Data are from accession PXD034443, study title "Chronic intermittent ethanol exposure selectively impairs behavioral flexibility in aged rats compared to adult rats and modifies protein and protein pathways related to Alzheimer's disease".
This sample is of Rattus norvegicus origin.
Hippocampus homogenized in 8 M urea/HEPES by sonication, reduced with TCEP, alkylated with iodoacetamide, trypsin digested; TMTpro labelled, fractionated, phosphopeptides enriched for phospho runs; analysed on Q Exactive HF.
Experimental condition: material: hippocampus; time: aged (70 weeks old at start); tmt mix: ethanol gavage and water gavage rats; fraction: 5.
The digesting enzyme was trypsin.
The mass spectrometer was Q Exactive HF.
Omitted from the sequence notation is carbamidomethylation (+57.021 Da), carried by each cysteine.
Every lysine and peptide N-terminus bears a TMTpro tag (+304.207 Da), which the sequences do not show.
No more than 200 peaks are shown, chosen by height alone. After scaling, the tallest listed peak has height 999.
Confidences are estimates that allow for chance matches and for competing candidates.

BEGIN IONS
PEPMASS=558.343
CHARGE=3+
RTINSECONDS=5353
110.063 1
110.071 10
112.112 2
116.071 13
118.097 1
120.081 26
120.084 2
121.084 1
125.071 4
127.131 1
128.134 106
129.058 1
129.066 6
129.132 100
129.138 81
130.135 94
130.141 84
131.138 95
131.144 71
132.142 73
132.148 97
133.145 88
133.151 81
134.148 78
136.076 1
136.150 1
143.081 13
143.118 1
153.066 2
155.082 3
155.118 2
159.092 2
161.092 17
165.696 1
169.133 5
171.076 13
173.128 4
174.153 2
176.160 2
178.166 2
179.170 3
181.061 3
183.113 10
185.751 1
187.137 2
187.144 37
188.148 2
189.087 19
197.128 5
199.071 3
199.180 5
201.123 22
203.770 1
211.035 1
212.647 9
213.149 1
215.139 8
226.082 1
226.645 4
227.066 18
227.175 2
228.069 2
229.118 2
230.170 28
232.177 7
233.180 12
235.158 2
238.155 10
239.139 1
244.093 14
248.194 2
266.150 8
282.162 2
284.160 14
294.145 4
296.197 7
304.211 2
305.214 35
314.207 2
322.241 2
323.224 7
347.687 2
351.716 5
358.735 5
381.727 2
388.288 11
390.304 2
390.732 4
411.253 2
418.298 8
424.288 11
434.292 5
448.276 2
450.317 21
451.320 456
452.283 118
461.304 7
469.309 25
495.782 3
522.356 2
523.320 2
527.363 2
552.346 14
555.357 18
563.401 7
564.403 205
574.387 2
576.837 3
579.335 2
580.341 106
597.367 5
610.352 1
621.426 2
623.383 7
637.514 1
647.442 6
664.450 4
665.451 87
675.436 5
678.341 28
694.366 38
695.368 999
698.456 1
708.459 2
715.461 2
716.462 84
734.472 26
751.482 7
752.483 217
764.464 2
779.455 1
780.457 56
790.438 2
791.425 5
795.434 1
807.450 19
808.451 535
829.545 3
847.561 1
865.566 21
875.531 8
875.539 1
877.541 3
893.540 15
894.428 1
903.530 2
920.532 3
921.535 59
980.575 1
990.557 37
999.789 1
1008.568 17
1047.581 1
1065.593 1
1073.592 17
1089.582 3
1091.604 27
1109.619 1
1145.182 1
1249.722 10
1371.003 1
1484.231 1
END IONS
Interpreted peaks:
y1	451.320
y2	564.403
y3	665.451
y4	752.483
y5	865.566
b1	452.283
b2	580.341
b3	695.368
b4	808.451
b5	921.535
b6	1008.568
b7	1109.619
y1-NH3	434.292
y3-H2O	647.442
y4-H2O	734.472
y5-H2O	847.561
b3-NH3	678.341
b4-H2O	790.438
b4-NH3	791.425
b5-H2O	903.530
b6-H2O	990.557
b7-H2O	1091.604
a1	424.288
a4	780.457
a5	893.540
a6	980.575
internal-ST-CO	161.092
internal-ST-H2O	171.076
internal-IS-CO	173.128
internal-IS-H2O	183.113
internal-TI-CO	187.144
internal-ST	189.087
internal-TI-H2O	197.128
internal-LI-CO	199.180
internal-IS	201.123
internal-TI	215.139
internal-LI	227.175
internal-DL	229.118
internal-QD	244.093
internal-LIS-H2O	296.197
internal-LIS	314.207
immonium F	120.081
intact tag	305.214
tag reporter	127.131
tag reporter	128.134
tag reporter	129.132
tag reporter	129.138
tag reporter	130.135
tag reporter	130.141
tag reporter	131.138
tag reporter	131.144
tag reporter	132.142
tag reporter	132.148
tag reporter	133.145
tag reporter	133.151
tag reporter	134.148
immonium F isotope	121.084
internal-TI-CO isotope	188.148
Candidates:
1. FQDLISTIK	almost certain
Elemental formula: C65[13C]14H131N13[15N]4O21
Calculated monoisotopic mass: 1672.0057 Da
Bonds covered: 8 of 8
Protein match: SLIT-ROBO Rho GTPase activating protein 3 (Srgap3, A0A8I6GHT9)
Position in protein: 602-610